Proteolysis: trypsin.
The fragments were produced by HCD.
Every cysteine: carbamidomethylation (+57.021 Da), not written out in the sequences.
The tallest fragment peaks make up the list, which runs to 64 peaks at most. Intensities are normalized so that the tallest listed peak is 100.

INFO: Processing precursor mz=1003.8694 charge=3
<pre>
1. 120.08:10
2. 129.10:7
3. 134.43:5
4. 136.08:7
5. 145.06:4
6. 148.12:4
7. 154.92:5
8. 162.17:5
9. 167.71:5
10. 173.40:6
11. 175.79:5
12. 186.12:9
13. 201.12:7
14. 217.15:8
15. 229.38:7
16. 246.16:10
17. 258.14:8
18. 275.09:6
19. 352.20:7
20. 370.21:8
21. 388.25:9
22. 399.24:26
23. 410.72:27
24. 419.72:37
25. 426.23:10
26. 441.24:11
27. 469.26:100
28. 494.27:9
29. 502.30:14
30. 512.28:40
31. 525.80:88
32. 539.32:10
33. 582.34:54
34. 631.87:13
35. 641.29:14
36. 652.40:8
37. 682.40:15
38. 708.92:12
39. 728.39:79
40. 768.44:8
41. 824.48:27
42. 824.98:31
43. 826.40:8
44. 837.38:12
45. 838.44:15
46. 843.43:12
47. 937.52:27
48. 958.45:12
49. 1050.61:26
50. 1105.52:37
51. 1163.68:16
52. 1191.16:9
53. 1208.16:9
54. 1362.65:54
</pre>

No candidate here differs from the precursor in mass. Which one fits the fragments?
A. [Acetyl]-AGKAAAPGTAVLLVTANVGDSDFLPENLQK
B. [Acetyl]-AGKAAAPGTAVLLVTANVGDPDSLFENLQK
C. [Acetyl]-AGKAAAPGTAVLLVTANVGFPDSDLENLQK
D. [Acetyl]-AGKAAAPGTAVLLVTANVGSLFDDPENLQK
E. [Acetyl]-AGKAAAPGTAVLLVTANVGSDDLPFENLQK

D, [Acetyl]-AGKAAAPGTAVLLVTANVGSLFDDPENLQK. Ion matches (b and y): 18 for A, 17 for B, 17 for C, 21 for D and 17 for E.

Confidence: 99%
Labelled peaks: 388.25 = y3, 502.30 = y4, 728.39 = y6, 843.43 = y7, 958.45 = y8, 1105.52 = y9, 1362.65 = y12, 370.21 = b4, 441.24 = b5, 512.28 = b6, 838.44 = b10, 419.72 = b10^2+, 937.52 = b11, 469.26 = b11^2+, 1050.61 = b12, 525.80 = b12^2+, 1163.68 = b13, 582.34 = b13^2+, 631.87 = b14^2+, 682.40 = b15^2+, 824.48 = b18^2+, 129.10 = y1-H2O, 258.14 = y2-NH3, 826.40 = y7-NH3, 352.20 = b4-H2O, 494.27 = b6-H2O, 410.72 = b10-H2O^2+, 708.92 = b16-H2O^2+, 145.06 = int. GS, 186.12 = int. GK, 201.12 = int. VT, 426.23 = int. PGTAV, 539.32 = int. PGTAVL, 120.08 = imm F, 824.98 = b18^2+ isotope